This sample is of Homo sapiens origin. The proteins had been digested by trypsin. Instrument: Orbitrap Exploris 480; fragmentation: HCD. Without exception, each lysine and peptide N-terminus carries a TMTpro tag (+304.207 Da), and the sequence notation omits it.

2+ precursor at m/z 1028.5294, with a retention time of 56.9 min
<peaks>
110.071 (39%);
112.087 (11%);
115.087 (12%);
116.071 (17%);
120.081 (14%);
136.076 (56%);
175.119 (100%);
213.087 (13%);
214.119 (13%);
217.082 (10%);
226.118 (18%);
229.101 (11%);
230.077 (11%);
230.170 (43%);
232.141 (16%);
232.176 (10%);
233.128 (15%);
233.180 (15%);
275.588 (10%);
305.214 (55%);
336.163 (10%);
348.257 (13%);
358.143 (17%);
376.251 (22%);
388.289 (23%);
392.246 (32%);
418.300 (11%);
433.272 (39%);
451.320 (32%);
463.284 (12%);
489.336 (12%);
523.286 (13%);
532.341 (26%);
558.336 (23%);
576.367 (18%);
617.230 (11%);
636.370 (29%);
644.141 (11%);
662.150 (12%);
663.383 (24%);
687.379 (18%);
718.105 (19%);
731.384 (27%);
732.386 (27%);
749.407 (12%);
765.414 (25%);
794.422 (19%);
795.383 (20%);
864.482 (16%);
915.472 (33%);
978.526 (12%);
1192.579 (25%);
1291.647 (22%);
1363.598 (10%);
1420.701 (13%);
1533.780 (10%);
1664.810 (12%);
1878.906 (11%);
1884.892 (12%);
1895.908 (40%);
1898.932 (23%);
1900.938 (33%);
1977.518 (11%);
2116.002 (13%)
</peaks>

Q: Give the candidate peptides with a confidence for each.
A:
#1 SMLEVNYPMENGIVR [99%]

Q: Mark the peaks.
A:
112.087 imm. R-NH3
136.076 imm. Y
175.119 y1
305.214 tag ion
358.143 internal PME
392.246 b1
523.286 b2
558.336 y5
636.370 b3
687.379 y6
765.414 b4
864.482 b5
915.472 y8
978.526 b6
1192.579 y10
1291.647 y11
1420.701 y12
1533.780 y13
1664.810 y14

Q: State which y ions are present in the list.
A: y1, y5, y6, y8, y10, y11, y12, y13 and y14.